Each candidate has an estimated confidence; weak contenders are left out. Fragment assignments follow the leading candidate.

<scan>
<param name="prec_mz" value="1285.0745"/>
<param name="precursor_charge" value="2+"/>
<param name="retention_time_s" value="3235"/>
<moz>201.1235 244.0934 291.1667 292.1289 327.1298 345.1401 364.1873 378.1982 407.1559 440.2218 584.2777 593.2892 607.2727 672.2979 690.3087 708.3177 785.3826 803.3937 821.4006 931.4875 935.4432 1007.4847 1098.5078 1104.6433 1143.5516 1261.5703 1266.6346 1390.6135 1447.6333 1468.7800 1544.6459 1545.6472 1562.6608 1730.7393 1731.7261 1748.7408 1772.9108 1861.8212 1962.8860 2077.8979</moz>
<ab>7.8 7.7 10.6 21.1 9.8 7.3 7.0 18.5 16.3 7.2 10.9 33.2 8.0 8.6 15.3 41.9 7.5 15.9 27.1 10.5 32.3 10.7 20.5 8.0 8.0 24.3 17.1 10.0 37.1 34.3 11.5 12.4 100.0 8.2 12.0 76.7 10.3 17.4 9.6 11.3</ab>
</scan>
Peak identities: b2 at 201.1235 | QD internal at 244.0934 | y3 at 291.1667 | YQ internal at 292.1289 | QDT-H2O internal at 327.1298 | QDT internal at 345.1401 | b3 at 364.1873 | y4 at 378.1982 | YQD internal at 407.1559 | y6 at 593.2892 | b5 at 607.2727 | b6-H2O at 690.3087 | b6 at 708.3177 | b7-H2O at 803.3937 | b7 at 821.4006 | y9 at 935.4432 | b8 at 1007.4847 | y10 at 1098.5078 | y11 at 1261.5703 | y12 at 1390.6135 | y13 at 1447.6333 | y14-H2O at 1544.6459 | y14-NH3 at 1545.6472 | y14 at 1562.6608 | b14-H2O at 1730.7393 | b14-NH3 at 1731.7261 | b14 at 1748.7408 | b15 at 1861.8212 | y17 at 1962.8860 | y18 at 2077.8979
Possible peptides: {"SLYQDTLWN(deam)GEYYNLDSQSGSK": "99%"}
Mods: deamidation on N9 | Molecular formula: C113H161N27O42 | Theoretical neutral mass: 2568.1292 Da | Mass error: +2.0 ppm | Intensity explained: 84% | Protein match: Sll1775 protein (sll1775, P73619) | Protein's organism: Synechocystis sp. | Precursor neutral mass: 2568.134 Da

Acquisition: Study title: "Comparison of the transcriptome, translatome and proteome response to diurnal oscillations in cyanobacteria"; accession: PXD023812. Origin (species): Synechocystis sp. PCC 6803 substr. GT-I. The study asks why oscillating transcription under day-night cycles does not translate into oscillating protein levels in cyanobacteria. Synechocystis sp. PCC 6803 was grown in a turbidostat photobioreactor under an artificial sinusoidal day-night light regime and sampled at five diurnal time points in duplicate. The runs are the shotgun proteomics layer of a transcriptome, translatome and proteome comparison. Sample details: strain: PCC 6803 substrain GT-I; material: cells; medium: BG-11; setting: turbidostat photobioreactor, artificial day-night light regime, 7% CO2. The digest was prepared with trypsin. The instrument in this experiment was Q Exactive HF; ions were fragmented by HCD.